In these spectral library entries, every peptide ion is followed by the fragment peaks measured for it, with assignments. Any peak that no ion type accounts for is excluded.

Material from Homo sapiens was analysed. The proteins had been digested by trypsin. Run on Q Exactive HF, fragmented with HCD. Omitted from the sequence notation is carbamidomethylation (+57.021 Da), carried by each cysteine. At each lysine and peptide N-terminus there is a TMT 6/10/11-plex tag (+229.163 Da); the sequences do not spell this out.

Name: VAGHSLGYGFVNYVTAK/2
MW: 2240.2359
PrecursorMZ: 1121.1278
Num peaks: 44
110.072 15 imm. H
120.081 4 imm. F
136.076 6 imm. Y
195.088 5 internal GH
214.119 4 internal VN
225.098 5 internal HS
230.170 100 intact tag
250.119 3 internal NY-CO
266.125 4 internal AGH
278.113 5 internal NY
301.244 22 a1
329.238 41 b1
353.157 5 internal AGHS
372.281 3 a2
376.276 34 y1
377.182 5 internal VNY
400.276 27 b2
447.313 25 y2
457.297 33 b3
536.293 14 b9++
548.361 29 y3
566.361 30 a4
594.356 26 b4
609.828 5 b10++
610.331 5 b10++ isotope
647.430 15 y4
653.393 12 a5
663.377 7 b5-H2O
681.388 28 b5
716.383 3 b12++
716.883 3 b12++ isotope
766.476 6 a6
776.462 6 b6-H2O
794.474 8 b6
810.491 9 y5
851.494 16 b7
924.536 11 y6
986.562 5 a8
1014.556 4 b8
1071.577 4 b9
1190.654 3 a10
1218.646 4 b10
1227.699 4 y9
1431.760 5 b12
Confidence: secure, 99%

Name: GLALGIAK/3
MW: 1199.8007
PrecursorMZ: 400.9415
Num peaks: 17
143.118 18 internal LG-CO
171.113 3 internal LG
230.170 29 intact tag
259.197 3 a1
287.192 20 b1
359.249 2 y1-NH3
372.281 25 a2
376.276 52 y1
443.318 20 a3
447.313 93 y2
471.313 100 b3
556.403 9 a4
560.397 4 y3
584.397 30 b4
613.424 3 a5
617.418 8 y4
641.419 55 b5
Confidence: secure, 99%

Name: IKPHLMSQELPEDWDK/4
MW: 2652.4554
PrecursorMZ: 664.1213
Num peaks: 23
110.072 2 imm. H
159.092 4 imm. W
230.170 100 intact tag
342.130 4 internal PED
349.907 2 b5+++
350.760 2 b2++
359.249 2 y1-NH3
376.276 59 y1
467.816 17 b4++
491.303 9 y2
524.358 9 b5++
589.878 6 b6++
624.388 3 b7-H2O++
633.392 3 b7++
677.382 5 y3
688.419 2 b8-H2O++
688.921 2 b8-H2O++ isotope
697.424 4 b8++
700.511 3 b2
761.943 6 b9++
792.408 4 y4
921.452 2 y5
1018.505 3 y6
Confidence: secure, 99%